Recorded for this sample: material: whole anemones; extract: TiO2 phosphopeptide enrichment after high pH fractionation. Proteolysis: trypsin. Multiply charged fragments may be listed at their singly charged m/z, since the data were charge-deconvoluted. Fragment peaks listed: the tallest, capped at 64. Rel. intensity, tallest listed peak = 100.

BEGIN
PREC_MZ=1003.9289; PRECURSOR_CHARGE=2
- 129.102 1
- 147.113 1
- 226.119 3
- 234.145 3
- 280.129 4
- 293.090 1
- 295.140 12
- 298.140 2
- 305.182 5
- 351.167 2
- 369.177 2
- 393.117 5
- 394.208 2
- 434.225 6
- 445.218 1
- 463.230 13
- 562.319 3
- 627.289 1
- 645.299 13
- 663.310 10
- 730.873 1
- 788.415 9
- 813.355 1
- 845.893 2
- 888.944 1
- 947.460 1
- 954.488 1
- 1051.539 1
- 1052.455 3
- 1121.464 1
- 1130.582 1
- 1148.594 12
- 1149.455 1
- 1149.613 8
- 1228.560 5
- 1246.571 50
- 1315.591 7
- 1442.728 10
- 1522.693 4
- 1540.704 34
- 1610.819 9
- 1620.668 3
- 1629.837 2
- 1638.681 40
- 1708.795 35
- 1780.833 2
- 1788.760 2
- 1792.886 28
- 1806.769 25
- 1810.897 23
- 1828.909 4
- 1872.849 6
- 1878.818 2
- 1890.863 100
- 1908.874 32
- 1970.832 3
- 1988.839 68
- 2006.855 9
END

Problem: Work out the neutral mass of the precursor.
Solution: 2005.843 Da, obtained as 2 × (m/z − 1.00728).

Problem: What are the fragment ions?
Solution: 147.113 -> y1, 234.145 -> y2, 305.182 -> y3, 434.225 -> y4, 562.319 -> y5, 788.415 -> y7, 1246.571 -> y11, 1638.681 -> y14, 1806.769 -> y16, 298.140 -> b3, 369.177 -> b4, 129.102 -> y1-H2O, 954.488 -> y9-H3PO4, 1051.539 -> y10-H3PO4, 1148.594 -> y11-H3PO4, 1228.560 -> y11-H2O, 1315.591 -> y12-H3PO4, 1540.704 -> y14-H3PO4, 1620.668 -> y14-H2O, 1708.795 -> y16-H3PO4, 1788.760 -> y16-H2O, 280.129 -> b3-H2O, 351.167 -> b4-H2O, 663.310 -> b7-H3PO4, 1121.464 -> b11-H3PO4, 2006.855 -> parent, 226.119 -> PQ internal, 393.117 -> PQS[Phospho] internal, 394.208 -> PAPQ internal

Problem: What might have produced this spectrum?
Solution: EAPAPQS[Phospho]PPPS[Phospho]PEKEASK (confidence 0.99)

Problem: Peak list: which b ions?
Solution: b3 and b4.

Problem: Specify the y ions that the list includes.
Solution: y1, y2, y3, y4, y5, y7, y11, y14 and y16.

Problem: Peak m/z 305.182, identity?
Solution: Ion y3 is the peak at m/z 305.182: the last 3 residues (ASK), charge 1+.

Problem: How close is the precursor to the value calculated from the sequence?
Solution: Referenced to the computed m/z of 1003.9290, the error is -0.1 ppm.